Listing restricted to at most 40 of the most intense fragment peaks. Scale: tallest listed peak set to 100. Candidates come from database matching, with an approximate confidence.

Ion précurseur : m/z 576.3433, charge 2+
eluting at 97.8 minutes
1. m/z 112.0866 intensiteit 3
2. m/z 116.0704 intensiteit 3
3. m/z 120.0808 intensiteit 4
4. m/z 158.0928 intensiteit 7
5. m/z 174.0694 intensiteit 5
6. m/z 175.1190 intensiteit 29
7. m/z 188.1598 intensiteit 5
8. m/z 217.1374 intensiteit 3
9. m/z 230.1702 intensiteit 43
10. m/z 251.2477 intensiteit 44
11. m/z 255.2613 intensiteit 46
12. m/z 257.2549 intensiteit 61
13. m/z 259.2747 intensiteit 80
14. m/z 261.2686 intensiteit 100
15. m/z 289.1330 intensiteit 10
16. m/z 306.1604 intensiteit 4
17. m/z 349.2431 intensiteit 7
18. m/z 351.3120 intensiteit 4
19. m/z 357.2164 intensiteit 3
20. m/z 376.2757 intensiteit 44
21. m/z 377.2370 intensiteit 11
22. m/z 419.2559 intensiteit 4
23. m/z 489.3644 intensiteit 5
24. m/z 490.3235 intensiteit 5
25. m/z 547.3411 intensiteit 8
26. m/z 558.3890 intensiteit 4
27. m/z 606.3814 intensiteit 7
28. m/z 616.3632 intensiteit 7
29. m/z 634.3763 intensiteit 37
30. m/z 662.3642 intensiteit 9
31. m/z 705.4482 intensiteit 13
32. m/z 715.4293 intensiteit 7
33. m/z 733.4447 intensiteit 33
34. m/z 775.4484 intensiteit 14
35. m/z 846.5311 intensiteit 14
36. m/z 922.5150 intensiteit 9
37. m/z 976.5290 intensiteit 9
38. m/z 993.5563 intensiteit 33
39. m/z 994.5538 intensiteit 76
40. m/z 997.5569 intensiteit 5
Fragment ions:
112.0866 → immonium R-17
120.0808 → immonium F
158.0928 → y1-17
175.1190 → y1
230.1702 → whole tag
289.1330 → y2-17
306.1604 → y2
349.2431 → a1
357.2164 → internal LGSV
377.2370 → b1
490.3235 → b2
547.3411 → b3
606.3814 → a4
616.3632 → b4-18
634.3763 → b4
662.3642 → y6
705.4482 → a5
715.4293 → b5-18
733.4447 → b5
775.4484 → y7
846.5311 → b6
Call: [TMT6plex]-FLGSVIMR
Probability correct: 99%
Precursor error: -1.3 ppm
Bond coverage: 7 of 7
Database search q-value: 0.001
Protein: Mediator of RNA polymerase II transcription subunit 14 (Med14, A2ABV5)
Residues: 1215-1222
Taxon: Mus musculus

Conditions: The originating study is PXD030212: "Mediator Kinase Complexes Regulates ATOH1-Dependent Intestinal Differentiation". Species: Mus musculus. The study asks how the Mediator kinases CDK8 and CDK19 control intestinal secretory cell differentiation. Mouse small intestinal organoids lacking both kinases were compared with wild-type organoids by phospho-proteomics, and Mediator and SWI/SNF interactors were identified by immunoprecipitation (MED1, MED12, ARID1A, IgG controls). The one deposited run is a TMT-multiplexed mix of conditions. Experimental condition: material: small intestinal organoids. Protease: trypsin. Acquired on Orbitrap Exploris 480.